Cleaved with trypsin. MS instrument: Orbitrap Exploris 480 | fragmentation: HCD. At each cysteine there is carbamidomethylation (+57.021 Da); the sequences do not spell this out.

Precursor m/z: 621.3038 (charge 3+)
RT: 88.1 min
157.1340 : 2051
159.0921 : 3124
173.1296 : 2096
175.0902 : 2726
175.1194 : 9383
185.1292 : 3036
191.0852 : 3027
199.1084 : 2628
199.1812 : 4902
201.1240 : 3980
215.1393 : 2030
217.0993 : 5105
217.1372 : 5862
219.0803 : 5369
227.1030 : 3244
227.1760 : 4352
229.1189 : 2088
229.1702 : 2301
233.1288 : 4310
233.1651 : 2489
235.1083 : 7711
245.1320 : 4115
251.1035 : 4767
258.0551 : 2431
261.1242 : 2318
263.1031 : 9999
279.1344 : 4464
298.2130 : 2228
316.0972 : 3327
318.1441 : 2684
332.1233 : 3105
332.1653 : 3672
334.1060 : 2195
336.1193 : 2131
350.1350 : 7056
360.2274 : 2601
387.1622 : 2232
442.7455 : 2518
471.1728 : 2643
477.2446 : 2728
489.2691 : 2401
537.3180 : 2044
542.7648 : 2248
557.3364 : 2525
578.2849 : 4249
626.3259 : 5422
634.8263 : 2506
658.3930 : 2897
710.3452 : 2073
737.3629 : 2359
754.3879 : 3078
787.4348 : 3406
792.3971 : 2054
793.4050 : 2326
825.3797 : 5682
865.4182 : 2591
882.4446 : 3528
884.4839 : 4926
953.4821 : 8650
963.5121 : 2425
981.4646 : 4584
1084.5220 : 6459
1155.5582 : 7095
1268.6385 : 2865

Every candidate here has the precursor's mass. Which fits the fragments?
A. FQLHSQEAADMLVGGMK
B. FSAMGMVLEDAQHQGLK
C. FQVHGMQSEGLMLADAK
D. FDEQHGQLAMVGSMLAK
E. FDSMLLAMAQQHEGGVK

E

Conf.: high
Matched peaks:
360.2274: y4
489.2691: y5
626.3259: y6
754.3879: y7
882.4446: y8
953.4821: y9
477.2446: y9^2
1084.5220: y10
542.7648: y10^2
1155.5582: y11
578.2849: y11^2
1268.6385: y12
634.8263: y12^2
263.1031: b2
350.1350: b3
737.3629: y7-NH3
865.4182: y8-NH3
332.1233: b3-H2O
235.1083: a2
298.2130: internal LLA
316.0972: internal DSM-H2O
332.1653: internal SML
334.1060: internal DSM